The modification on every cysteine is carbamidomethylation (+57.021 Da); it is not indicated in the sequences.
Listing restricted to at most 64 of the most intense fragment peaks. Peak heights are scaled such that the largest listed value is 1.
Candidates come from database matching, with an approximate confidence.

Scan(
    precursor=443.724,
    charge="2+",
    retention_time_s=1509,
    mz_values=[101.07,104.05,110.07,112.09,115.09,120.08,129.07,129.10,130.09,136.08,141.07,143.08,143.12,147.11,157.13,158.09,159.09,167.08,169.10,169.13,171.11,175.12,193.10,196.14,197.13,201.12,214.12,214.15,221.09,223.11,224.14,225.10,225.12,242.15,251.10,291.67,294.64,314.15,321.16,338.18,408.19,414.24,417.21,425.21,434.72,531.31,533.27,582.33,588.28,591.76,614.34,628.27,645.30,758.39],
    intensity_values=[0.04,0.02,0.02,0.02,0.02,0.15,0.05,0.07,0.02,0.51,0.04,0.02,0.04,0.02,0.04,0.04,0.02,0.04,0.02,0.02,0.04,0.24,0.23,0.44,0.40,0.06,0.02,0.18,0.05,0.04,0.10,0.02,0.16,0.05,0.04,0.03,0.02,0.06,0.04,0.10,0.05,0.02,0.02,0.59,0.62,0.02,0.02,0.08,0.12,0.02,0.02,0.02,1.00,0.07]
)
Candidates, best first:
1. QLGYSYR [firm]
Modified residues: none | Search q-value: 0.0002 | From protein: Myosin-A (O00934) | Position in protein: 702-708 | Taxon: Toxoplasma gondii | Order not shown by the fragments: none
Assigned peaks: 101.07 a1, 112.09 Imm-R-NH3, 136.08 Imm-Y, 143.12 LG-CO internal, 158.09 y1-NH3, 171.11 LG internal, 175.12 y1, 193.10 GY-CO internal, 214.15 a2, 221.09 GY internal, 223.11 YS-CO internal, 224.14 b2-H2O, 225.12 b2-NH3, 242.15 b2, 251.10 YS internal, 294.64 y4²⁺, 314.15 y5-H2O²⁺, 321.16 y2-NH3, 338.18 y2, 408.19 y3-NH3, 425.21 y3, 434.72 precursor-H2O²⁺, 588.28 y4, 628.27 y5-NH3, 645.30 y5, 758.39 y6

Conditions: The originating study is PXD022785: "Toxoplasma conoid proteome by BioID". In terms of species, the sample is from Toxoplasma gondii RH. The sample: strain: RH Δku80 TATi; material: tachyzoites; treatment: biotin; dose: 150 µM; time: 24 h; medium: ED1 medium in human foreskin fibroblasts; extract: streptavidin pulldown. The peptides result from digestion with trypsin. MS/MS acquired on Q Exactive.